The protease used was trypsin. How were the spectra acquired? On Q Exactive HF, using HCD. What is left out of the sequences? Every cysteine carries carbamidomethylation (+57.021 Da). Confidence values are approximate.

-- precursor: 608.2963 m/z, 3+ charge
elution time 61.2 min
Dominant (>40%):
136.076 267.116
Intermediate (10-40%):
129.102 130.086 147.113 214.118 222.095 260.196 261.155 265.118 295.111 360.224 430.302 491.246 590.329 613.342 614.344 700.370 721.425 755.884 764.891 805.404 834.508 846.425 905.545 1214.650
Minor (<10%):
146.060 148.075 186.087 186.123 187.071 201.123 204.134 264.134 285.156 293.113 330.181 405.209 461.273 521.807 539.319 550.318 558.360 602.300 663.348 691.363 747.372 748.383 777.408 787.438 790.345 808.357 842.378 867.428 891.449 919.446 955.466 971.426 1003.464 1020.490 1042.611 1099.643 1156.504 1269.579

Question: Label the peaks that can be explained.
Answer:
y1 147.113
y2 260.196
y4 430.302
y5 558.360
y6 721.425
y7 834.508
y8 905.545
y9 1042.611
y9 2+ 521.807
y10 2+ 550.318
y11 1214.650
y13 2+ 700.370
y14 2+ 764.891
y15 2+ 846.425
b2 295.111
y1-H2O 129.102
y1-NH3 130.086
y12-NH3 2+ 663.348
y13-H2O 2+ 691.363
y14-H2O 2+ 755.884
a2 267.116
prec-H2O 3+ 602.300
internal GQ 186.087
internal EG 187.071
internal YE-CO 265.118
internal YE 293.113
imm(Y) 136.076

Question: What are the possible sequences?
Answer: MYEGQDGHALYQGLIK, probability 99%

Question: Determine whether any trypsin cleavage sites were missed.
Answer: Zero.

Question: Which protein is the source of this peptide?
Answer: DUF4960 domain-containing protein (PBR_2402, D8DUK9), residues 306 to 321.

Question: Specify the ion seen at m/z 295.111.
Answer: m/z 295.111 = b2; the first 2 residues (MY), charge 1+.